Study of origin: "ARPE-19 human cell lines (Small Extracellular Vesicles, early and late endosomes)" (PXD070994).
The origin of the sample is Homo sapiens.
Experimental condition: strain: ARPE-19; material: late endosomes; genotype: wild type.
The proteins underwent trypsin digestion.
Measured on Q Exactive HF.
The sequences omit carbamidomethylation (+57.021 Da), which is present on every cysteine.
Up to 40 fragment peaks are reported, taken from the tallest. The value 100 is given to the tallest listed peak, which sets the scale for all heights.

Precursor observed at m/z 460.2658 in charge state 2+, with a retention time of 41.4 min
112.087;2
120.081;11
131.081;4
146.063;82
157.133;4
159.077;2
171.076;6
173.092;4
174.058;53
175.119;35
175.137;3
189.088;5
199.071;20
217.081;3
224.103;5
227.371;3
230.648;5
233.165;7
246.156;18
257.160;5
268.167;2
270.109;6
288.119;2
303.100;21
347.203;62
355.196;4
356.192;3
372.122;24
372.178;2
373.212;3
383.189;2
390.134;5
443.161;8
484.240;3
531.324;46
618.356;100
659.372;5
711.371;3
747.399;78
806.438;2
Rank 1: IFLDANVK
Certainty: 0.90
Mods: none
Molecular formula: C43H70N10O12
Monoisotopic mass: 918.5175 Da
Intensity explained: 4%
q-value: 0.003
Species: Homo sapiens
Peak identities:
120.08: imm F
233.17: a(2)+
659.37: y(6)+
806.44: y(7)+